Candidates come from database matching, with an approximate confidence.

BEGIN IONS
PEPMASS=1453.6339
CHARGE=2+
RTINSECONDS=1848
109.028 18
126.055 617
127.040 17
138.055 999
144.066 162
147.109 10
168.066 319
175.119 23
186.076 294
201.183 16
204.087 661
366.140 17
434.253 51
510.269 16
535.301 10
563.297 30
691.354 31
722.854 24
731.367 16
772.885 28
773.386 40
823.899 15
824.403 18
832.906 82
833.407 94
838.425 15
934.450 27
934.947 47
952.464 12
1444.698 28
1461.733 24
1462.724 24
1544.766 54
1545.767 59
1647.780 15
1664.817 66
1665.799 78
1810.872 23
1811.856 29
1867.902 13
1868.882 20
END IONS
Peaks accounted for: 138.055 is HexNAc fragment oxonium; 144.066 is HexNAc fragment oxonium; 168.066 is HexNAc-2H2O oxonium; 175.119 is y1; 186.076 is HexNAc-H2O oxonium; 204.087 is HexNAc oxonium; 366.140 is HexHexNAc oxonium; 434.253 is b1; 510.269 is y4; 535.301 is a2; 563.297 is b2; 691.354 is b3; 731.367 is Y0²⁺; 832.906 is Y1²⁺; 833.407 is Y1²⁺ M+1; 838.425 is b4; 934.450 is b5-H2O; 952.464 is b5; 1461.733 is Y0; 1664.817 is Y1; 1810.872 is Y1+Fuc; 1867.902 is Y2
Matches:
* [iTRAQ8plex]-EEQFN[Glycan:HexNAc4Hex3Fuc1]STFR (good)
PTMs: an iTRAQ 8-plex tag on the N-terminus and an N-glycan of composition HexNAc4Hex3Fuc1 on N5; Monoisotopic mass: 2905.2541 Da; Error: -0.3 ppm; Explained intensity: 72%; Bond coverage: 6 of 8; Stretches of unproven order: S6-F8

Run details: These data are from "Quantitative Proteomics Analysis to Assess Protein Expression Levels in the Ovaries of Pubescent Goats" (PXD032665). Species: Capra hircus. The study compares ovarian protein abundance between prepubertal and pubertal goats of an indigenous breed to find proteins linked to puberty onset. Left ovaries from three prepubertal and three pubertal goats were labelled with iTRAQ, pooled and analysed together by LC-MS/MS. Experimental condition: strain: Anhui white goat; material: ovary; itraq mix: prepubertal and pubertal ovaries. Proteins were proteolysed with trypsin. MS instrument: Q Exactive HF.